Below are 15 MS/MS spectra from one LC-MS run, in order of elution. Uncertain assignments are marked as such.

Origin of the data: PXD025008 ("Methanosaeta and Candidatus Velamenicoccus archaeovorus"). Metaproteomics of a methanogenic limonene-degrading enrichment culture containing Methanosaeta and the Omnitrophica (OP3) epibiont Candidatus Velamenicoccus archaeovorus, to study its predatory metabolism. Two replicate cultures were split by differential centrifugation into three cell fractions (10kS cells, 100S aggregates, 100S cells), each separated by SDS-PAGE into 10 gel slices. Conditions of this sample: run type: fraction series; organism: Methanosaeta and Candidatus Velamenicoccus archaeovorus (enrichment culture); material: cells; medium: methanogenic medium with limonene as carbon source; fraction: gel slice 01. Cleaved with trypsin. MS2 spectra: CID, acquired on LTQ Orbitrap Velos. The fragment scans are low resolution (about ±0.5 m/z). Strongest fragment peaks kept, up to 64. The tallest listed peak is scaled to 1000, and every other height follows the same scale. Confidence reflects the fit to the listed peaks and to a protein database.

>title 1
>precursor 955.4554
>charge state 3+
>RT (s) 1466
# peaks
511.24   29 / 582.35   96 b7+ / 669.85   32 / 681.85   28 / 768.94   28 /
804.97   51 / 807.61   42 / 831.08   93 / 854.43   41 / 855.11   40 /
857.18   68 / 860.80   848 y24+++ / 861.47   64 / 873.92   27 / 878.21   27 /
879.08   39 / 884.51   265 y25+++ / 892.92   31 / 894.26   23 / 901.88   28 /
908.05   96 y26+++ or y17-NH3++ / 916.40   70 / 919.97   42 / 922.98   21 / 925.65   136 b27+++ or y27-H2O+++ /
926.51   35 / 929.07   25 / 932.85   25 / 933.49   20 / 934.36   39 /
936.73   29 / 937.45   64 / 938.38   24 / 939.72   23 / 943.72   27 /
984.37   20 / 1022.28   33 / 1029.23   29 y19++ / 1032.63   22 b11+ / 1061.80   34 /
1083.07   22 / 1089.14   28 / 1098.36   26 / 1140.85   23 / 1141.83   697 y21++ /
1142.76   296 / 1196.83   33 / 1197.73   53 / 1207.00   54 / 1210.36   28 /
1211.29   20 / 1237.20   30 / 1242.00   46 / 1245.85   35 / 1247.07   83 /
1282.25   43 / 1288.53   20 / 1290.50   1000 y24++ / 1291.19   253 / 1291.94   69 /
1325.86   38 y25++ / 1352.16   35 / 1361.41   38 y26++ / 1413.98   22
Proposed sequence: AAAAPAEPQPQPQEDAKEKTPETTSEAA at M+1 (85%)
PTMs: none
Intensity explained: 57%
Precursor neutral mass: 2863.344 Da (M+1 peak)

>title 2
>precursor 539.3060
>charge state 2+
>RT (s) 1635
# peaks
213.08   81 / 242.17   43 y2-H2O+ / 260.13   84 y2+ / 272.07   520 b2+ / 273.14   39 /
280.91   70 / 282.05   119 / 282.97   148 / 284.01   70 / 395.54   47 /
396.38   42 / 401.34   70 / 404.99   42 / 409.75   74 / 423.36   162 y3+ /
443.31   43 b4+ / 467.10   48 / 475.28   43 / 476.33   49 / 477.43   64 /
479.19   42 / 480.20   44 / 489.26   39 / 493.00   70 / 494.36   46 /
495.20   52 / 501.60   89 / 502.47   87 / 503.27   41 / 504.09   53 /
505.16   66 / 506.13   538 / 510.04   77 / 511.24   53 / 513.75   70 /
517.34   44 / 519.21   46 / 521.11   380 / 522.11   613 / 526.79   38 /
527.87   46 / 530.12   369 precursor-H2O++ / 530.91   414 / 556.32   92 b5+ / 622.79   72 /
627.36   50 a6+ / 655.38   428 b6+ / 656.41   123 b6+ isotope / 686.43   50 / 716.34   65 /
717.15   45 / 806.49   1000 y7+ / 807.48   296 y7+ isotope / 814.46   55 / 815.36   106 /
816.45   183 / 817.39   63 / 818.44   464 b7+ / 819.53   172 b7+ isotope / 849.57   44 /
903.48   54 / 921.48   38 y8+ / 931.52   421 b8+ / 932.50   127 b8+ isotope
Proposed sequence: RN[+0.9840]GNLVYLK (95%)
PTMs: deamidation on N2
Intensity explained: 49%
Precursor neutral mass: 1076.597 Da

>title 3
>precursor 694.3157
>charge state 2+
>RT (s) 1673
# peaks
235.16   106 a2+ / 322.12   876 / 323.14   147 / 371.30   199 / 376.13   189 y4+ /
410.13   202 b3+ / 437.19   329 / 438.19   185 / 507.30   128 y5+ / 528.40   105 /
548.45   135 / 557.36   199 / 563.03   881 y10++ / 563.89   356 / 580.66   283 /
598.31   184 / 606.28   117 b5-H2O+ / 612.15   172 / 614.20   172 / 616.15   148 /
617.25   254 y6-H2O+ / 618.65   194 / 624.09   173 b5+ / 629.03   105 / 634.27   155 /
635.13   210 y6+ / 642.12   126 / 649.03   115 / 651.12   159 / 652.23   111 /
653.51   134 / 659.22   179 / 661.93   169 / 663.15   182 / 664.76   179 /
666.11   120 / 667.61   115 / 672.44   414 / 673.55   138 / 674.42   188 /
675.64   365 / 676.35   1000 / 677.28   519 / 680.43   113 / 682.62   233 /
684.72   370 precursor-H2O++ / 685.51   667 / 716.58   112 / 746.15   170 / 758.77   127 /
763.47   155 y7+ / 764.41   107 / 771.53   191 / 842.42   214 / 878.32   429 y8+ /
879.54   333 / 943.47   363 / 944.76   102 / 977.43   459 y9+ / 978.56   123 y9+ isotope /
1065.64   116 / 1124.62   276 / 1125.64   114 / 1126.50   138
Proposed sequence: YVM[+15.9949]VDQQMATGK at M+1 (60%) or YVM[+15.9949]VDQ[+0.9840]QMATGK (30%)
Either deamidation, or the instrument picked a heavier isotope.
Precursor neutral mass: 1386.617 Da (M+1 peak)

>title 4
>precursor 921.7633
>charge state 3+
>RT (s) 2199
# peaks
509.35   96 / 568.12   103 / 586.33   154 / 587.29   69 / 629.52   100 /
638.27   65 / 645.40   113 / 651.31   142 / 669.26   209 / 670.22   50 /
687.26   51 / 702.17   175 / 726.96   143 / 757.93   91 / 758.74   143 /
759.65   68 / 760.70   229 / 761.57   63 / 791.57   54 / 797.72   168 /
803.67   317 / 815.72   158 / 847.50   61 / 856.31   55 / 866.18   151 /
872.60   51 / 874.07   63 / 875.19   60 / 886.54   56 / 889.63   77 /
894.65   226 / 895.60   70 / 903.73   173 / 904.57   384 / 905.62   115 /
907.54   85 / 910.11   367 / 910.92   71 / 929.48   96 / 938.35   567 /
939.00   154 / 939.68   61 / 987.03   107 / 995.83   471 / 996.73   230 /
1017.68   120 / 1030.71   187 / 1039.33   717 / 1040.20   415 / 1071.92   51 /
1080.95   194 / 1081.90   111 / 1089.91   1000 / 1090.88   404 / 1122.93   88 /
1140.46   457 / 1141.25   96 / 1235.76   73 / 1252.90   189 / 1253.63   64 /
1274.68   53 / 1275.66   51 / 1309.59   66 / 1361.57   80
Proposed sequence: unidentified
Precursor neutral mass: 2762.268 Da

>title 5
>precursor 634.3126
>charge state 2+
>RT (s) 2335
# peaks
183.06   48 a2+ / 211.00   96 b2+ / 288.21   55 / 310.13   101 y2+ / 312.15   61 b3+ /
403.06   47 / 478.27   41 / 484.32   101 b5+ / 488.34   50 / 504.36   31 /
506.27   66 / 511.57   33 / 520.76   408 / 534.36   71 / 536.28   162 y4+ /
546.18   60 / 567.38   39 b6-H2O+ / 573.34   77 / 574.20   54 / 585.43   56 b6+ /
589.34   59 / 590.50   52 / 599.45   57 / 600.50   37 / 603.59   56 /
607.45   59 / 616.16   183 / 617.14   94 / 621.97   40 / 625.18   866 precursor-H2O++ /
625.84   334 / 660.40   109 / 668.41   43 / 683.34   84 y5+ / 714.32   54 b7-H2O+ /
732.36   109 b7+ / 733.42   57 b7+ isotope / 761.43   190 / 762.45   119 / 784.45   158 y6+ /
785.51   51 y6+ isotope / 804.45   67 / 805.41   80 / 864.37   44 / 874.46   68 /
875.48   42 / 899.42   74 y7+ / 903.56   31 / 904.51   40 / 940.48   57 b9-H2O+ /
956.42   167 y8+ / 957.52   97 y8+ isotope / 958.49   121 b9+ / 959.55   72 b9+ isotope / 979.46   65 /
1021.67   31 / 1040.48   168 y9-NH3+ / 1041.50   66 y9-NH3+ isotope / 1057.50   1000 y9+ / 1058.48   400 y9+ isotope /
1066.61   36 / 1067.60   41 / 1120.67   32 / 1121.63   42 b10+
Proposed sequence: PITGDTFPEYK (99%)
PTMs: none
Intensity explained: 59%
Precursor neutral mass: 1266.611 Da
Specificity: one end was not made by the enzyme

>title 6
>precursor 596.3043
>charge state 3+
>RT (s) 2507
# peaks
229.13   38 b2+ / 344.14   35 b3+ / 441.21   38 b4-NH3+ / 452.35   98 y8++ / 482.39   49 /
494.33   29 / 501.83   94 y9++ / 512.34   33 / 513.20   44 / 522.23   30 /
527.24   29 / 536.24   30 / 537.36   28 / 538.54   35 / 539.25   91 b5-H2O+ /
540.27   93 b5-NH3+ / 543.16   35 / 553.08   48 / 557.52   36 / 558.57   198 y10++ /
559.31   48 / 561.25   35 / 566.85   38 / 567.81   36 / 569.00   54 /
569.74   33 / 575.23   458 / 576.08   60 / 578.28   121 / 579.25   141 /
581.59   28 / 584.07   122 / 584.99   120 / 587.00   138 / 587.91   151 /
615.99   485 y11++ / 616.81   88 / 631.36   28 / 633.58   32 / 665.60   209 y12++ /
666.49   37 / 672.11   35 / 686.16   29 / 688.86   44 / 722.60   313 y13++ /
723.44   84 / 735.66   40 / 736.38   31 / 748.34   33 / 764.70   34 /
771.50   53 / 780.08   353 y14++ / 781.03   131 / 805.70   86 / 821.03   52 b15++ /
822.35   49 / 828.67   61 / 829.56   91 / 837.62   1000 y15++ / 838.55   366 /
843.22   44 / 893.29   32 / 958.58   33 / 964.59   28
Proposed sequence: LN[+0.9840]DNVDIVGM[+15.9949]RPEIGK (95%)
PTMs: deamidation on N2 and oxidation on M10
Intensity explained: 47%
Precursor neutral mass: 1785.891 Da

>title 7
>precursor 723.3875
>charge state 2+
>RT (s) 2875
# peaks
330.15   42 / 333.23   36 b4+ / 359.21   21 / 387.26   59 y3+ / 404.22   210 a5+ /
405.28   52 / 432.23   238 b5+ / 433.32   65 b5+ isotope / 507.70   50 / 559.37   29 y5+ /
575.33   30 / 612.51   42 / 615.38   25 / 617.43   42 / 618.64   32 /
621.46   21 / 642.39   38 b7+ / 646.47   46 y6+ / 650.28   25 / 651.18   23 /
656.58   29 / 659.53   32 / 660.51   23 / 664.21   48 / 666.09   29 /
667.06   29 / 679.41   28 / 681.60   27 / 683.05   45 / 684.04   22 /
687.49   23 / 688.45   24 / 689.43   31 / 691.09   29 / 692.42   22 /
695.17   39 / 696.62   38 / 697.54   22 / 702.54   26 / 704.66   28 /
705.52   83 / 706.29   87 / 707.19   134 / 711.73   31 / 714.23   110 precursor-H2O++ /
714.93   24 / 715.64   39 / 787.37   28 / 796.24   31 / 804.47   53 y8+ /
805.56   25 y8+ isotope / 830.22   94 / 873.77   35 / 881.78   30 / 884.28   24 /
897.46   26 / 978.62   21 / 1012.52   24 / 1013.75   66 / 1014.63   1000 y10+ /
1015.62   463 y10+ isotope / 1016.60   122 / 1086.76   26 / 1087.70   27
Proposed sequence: FGAGVPISASGN[+0.9840]IVR (95%)
PTMs: deamidation on N12
Intensity explained: 55%
Precursor neutral mass: 1444.760 Da

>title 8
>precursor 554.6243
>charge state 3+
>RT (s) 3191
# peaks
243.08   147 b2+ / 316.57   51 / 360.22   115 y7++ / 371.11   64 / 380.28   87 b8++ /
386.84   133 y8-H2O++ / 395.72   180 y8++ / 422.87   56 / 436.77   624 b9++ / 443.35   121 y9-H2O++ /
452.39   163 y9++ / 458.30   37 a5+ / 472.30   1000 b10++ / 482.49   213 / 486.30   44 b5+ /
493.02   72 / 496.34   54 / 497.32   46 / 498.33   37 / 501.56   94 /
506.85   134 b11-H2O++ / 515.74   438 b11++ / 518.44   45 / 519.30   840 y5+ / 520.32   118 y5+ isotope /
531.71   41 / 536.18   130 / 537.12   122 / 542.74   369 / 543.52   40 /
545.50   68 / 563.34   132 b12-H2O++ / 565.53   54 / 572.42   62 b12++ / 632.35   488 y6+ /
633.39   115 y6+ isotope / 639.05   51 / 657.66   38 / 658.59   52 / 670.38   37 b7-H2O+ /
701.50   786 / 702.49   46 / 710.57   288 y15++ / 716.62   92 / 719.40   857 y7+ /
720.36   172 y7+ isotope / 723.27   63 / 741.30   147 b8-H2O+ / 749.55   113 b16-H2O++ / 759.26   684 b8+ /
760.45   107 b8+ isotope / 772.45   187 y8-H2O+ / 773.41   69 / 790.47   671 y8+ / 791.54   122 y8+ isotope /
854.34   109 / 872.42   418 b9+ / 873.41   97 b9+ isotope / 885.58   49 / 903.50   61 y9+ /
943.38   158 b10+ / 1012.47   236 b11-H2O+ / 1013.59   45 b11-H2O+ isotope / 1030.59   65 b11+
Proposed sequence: LEGSVDSAIASLN[+0.9840]GSIK (95%)
PTMs: deamidation on N13
Intensity explained: 76%
Precursor neutral mass: 1660.851 Da

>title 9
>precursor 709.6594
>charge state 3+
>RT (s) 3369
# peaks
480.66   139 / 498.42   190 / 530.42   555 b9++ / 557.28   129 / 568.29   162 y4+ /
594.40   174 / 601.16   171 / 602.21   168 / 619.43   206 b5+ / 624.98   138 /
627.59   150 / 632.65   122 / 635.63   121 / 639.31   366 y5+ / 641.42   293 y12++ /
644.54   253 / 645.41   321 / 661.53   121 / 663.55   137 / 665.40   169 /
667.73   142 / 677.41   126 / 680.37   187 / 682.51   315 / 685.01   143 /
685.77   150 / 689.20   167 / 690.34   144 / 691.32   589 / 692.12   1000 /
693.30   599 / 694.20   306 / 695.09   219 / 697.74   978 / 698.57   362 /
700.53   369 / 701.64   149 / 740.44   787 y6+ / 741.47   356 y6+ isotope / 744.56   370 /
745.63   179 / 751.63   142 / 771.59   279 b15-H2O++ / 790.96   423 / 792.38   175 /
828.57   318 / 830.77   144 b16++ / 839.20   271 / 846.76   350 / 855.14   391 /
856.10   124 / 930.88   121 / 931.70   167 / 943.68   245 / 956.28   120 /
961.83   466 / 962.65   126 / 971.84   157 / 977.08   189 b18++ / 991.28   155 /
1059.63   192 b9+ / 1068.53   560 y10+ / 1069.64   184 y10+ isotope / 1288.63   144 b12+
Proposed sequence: EM[+15.9949]DNLLNNVGGDVTATYER (90%)
PTMs: oxidation on M2
Intensity explained: 26%
Precursor neutral mass: 2125.956 Da
Specificity: one end was not made by the enzyme

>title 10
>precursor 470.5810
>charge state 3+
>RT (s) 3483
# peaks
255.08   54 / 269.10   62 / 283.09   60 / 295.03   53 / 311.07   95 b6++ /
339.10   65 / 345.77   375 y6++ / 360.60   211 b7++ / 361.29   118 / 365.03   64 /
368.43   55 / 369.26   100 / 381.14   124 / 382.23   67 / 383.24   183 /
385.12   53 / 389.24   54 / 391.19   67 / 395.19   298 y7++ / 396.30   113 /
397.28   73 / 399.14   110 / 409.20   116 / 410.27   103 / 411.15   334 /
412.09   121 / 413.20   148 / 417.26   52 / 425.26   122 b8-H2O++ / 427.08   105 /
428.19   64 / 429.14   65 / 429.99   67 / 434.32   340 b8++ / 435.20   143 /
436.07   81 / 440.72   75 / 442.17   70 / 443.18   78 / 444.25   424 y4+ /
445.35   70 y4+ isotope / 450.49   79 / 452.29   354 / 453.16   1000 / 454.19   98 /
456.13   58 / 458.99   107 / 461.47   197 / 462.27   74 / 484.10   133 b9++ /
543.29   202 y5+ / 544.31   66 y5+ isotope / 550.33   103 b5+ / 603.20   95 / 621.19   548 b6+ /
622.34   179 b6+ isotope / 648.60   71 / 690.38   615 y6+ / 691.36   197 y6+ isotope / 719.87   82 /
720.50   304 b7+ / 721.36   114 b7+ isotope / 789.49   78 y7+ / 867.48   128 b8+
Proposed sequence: N[+0.9840]ATYVAVFVPAEK (70%)
Precursor neutral mass: 1408.721 Da

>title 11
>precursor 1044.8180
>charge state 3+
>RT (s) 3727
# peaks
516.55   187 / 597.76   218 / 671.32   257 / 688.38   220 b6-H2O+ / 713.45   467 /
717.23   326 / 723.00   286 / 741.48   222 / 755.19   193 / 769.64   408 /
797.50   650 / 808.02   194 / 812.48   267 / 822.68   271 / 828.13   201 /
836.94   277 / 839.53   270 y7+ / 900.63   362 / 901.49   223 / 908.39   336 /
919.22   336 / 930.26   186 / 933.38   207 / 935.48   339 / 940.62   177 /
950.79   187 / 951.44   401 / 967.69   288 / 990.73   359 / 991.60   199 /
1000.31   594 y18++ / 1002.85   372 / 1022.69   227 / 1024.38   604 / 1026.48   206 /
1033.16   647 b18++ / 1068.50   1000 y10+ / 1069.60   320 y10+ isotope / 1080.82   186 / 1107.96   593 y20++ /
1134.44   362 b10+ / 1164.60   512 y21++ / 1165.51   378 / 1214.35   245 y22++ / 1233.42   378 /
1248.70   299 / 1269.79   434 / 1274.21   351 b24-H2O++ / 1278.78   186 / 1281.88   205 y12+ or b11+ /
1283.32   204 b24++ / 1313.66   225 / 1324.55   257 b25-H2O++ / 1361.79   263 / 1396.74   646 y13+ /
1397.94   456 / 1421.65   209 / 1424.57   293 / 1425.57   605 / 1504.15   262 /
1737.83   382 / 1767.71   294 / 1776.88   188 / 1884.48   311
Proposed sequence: TYPESQVLSEM[+15.9949]DNLLN[+0.9840]NVGGDVTATYER (55%) or TYPESQVLSEM[+15.9949]DNLLNN[+0.9840]VGGDVTATYER (25%)
The fragments leave the site open.
Precursor neutral mass: 3131.432 Da

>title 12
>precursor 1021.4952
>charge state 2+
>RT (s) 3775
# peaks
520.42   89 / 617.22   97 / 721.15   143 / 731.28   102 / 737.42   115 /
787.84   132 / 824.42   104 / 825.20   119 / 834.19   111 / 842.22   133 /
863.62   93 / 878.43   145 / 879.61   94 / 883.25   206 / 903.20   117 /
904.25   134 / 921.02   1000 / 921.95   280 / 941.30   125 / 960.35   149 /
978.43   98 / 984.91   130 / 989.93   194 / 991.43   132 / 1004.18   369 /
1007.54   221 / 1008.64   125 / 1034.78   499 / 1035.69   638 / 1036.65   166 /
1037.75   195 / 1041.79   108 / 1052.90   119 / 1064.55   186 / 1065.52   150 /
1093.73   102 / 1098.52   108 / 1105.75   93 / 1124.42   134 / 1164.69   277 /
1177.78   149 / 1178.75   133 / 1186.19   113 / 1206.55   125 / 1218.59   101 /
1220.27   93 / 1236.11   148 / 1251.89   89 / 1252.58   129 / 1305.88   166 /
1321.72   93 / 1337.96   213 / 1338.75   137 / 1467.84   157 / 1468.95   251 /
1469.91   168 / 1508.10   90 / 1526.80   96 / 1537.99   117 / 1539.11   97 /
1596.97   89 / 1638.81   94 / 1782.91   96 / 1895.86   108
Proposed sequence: no peptide assigned
Precursor neutral mass: 2040.976 Da

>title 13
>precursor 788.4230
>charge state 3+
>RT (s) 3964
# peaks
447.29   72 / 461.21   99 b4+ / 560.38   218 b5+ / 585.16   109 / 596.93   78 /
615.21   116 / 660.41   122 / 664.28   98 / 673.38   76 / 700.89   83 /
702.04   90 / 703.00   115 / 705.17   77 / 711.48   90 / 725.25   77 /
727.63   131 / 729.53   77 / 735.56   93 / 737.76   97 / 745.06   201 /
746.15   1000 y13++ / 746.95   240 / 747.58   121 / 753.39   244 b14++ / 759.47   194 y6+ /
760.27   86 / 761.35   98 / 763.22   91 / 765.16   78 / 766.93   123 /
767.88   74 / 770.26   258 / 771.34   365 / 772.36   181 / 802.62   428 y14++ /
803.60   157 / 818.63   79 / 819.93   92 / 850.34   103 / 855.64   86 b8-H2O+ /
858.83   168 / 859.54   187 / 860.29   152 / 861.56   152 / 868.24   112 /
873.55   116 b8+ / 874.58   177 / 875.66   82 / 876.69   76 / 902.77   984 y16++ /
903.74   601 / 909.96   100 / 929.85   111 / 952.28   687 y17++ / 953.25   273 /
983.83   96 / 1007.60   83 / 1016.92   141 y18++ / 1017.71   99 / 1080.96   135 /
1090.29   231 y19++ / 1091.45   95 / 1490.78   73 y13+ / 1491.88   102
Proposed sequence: SPFEVSLIPGTTYIVEEEKPK (90%)
PTMs: none
Intensity explained: 40%
Precursor neutral mass: 2362.247 Da

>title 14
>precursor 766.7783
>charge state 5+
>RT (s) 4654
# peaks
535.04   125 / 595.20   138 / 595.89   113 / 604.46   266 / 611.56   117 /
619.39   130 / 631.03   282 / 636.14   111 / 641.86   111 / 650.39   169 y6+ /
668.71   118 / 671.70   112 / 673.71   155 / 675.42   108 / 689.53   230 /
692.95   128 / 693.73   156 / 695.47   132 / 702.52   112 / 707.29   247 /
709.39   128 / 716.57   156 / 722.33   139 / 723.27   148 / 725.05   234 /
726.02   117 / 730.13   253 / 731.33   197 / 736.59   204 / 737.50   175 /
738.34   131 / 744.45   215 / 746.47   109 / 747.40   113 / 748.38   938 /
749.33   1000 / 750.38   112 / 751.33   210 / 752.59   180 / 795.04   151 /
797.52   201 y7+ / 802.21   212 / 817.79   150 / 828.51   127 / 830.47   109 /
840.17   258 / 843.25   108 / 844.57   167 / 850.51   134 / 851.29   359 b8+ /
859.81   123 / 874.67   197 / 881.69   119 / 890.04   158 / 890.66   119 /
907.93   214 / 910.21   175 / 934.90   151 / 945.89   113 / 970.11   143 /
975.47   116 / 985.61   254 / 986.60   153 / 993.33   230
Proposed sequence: LEAASTYDAAITSVASATTFSLVEQFDIGAFDAAM[+15.9949]VK at M+2 (60%)
Precursor neutral mass: 3828.855 Da (M+2 peak)

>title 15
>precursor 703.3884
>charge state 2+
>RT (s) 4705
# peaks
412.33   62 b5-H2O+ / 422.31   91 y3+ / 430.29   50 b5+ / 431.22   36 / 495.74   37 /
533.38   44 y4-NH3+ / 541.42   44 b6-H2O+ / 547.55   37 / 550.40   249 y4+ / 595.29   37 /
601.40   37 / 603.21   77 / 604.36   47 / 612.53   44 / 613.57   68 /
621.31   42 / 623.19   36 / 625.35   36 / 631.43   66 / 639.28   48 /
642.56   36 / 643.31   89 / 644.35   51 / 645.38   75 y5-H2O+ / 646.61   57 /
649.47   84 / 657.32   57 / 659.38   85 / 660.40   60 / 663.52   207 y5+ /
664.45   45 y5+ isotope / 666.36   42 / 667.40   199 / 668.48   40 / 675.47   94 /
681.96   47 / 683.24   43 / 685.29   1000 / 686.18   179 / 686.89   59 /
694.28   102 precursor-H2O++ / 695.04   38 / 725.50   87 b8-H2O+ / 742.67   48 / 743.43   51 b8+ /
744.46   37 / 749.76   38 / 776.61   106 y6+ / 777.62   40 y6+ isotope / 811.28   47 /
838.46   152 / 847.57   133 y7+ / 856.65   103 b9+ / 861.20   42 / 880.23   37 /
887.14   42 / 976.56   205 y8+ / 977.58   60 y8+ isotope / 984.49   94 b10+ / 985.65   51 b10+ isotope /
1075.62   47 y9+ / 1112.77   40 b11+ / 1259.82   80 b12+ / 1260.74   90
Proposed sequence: ASATVEALIQQFK (99%)
PTMs: none
Intensity explained: 38%
Precursor neutral mass: 1404.762 Da
Specificity: one end was not made by the enzyme